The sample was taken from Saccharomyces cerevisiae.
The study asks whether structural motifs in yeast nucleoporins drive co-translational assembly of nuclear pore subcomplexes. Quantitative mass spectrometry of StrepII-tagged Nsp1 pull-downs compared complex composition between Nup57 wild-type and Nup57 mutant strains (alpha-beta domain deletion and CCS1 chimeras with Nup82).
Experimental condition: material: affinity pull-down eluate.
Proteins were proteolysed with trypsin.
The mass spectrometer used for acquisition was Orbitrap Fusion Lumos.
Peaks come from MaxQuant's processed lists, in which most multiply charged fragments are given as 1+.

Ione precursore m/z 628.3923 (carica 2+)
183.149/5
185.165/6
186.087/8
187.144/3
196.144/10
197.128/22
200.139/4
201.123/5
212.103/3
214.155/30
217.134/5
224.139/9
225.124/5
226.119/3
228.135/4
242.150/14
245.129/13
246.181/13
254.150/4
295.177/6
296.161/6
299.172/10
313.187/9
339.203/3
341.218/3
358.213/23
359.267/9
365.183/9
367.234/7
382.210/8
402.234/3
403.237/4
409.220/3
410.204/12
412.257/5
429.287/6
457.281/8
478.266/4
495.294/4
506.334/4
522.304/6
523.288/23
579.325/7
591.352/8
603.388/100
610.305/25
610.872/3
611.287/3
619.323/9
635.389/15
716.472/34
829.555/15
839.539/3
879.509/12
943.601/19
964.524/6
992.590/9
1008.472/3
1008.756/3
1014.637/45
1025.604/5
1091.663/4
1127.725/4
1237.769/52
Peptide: QLANLIPFIVK
Match confidence: 99%
Modifications: none; Elemental formula: C61H102N14O14; Monoisotopic mass: 1254.7700 Da; Explained intensity: 67%; Cleavages seen: 9 of 10; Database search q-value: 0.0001; Protein match: Mediator of RNA polymerase II transcription subunit 5 (NUT1, P53114); Location: 717-727
Marked peaks:
- 603.388: y5
- 1014.637: y9
- 716.472: y6
- 214.155: a2
- 358.213: internal IPF
- 523.288: b5-NH3
- 943.601: y8
- 635.389: b6-H2O
- 829.555: y7
- 242.150: b2
- 246.181: y2
- 245.129: internal PF
- 410.204: b4-NH3
- 879.509: b8-H2O
- 299.172: internal LAN
- 224.139: b2-H2O
- 313.187: b3
- 992.590: b9-H2O
- 359.267: y3
- 186.087: internal AN
- 457.281: internal PFIV
- 295.177: b3-H2O
- 296.161: b3-NH3
- 522.304: b5-H2O
- 412.257: internal LANL
- 217.134: internal PF-CO
- 225.124: b2-NH3
- 1091.663: b10-H2O
- 228.135: internal NL
- 1127.725: y10
- 506.334: y4
- 200.139: internal NL-CO
- 409.220: b4-H2O
- 341.218: internal NLI